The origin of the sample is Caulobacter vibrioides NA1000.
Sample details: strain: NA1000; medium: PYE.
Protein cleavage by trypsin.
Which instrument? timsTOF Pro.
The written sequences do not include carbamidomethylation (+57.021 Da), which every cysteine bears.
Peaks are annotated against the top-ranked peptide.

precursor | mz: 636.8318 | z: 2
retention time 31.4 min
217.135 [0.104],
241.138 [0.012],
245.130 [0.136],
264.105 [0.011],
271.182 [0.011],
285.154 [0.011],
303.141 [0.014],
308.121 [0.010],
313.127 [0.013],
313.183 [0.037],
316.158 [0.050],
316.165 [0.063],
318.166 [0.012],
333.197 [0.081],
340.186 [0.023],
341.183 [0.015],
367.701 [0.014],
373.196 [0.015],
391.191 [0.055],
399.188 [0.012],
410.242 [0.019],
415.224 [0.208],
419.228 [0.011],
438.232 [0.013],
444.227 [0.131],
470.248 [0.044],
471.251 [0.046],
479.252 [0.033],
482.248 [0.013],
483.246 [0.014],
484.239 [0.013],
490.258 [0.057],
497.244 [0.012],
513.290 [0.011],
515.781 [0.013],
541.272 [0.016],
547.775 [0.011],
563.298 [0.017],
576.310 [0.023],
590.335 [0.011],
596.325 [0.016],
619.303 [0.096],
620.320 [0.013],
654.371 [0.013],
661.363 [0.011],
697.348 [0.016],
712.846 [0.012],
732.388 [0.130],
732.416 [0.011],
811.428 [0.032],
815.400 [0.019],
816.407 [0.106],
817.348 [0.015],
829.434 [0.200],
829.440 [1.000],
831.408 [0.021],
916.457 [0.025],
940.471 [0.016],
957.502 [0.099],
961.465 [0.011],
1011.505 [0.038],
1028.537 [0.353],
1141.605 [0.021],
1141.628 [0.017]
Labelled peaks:
  391.191 y3 +TDR
  490.258 y4 +V
  619.303 y5 +E
  732.388 y6 +L
  829.440 y7 +P
  415.224 y7^2
  957.502 y8 +Q
  479.252 y8^2
  1028.537 y9 +A
  1141.628 y10 +I
  245.130 b2 +MI
  316.165 b3 +A
  444.227 b4 +Q
  541.272 b5 +P
  654.371 b6 +L
  811.428 y7-18
  940.471 y8-17
  470.248 y8-18^2
  1011.505 y9-17
  217.135 a2
  340.186 int(PLE)
  410.242 int(IAQP)
Plausible peptides:
#1 MIAQPLEVTDR, high
Modified residues: none; Calculated mass: 1271.6544 Da; Mass error: -4.2 ppm; Bonds covered: 8 of 10; Source protein: Small ribosomal subunit protein uS9 (rpsI, B8H554); Location: 74-84; Organism: Caulobacter vibrioides; Measured neutral mass: 1271.649 Da; Cleavage: one end was not made by the enzyme; Order taken from the database: T9-R11